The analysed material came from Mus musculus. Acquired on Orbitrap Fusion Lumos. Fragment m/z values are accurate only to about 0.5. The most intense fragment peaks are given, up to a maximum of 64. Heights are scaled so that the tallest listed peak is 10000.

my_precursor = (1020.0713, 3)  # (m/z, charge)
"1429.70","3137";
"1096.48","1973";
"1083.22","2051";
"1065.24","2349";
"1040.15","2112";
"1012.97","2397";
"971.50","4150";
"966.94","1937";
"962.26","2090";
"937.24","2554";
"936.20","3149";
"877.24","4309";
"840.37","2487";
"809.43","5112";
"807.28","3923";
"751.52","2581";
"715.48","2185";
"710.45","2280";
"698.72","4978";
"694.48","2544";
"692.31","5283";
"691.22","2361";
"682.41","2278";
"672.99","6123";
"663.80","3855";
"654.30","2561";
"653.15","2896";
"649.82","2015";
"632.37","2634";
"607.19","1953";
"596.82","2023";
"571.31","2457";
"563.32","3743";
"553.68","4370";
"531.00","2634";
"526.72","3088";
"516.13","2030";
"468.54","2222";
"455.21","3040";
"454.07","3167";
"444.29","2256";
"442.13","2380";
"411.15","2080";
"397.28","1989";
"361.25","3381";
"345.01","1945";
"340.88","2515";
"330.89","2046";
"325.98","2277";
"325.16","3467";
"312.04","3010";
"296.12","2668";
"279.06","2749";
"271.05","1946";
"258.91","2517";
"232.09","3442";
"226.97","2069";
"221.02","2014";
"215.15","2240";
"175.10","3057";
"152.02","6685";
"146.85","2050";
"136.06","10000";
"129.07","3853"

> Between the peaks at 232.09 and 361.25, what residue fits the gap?
Difference 129.16, in line with glutamate (E) (residue mass 129.04).

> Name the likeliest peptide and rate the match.
KVPVQEIDDDFFPS(ph)S(ph)EEEDEAMEGR - 99%

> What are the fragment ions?
175.10 y1
232.09 y2
361.25 y3
563.32 y5
692.31 y6
807.28 y7
936.20 y8
325.16 b3
215.15 y2-NH3
632.37 y11-H3PO4 2+
840.37 b14-H2O 2+
1012.97 b17-H3PO4 2+

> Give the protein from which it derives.
DNA excision repair protein ERCC-6 (Ercc6, F8VPZ5), residues 415 to 439.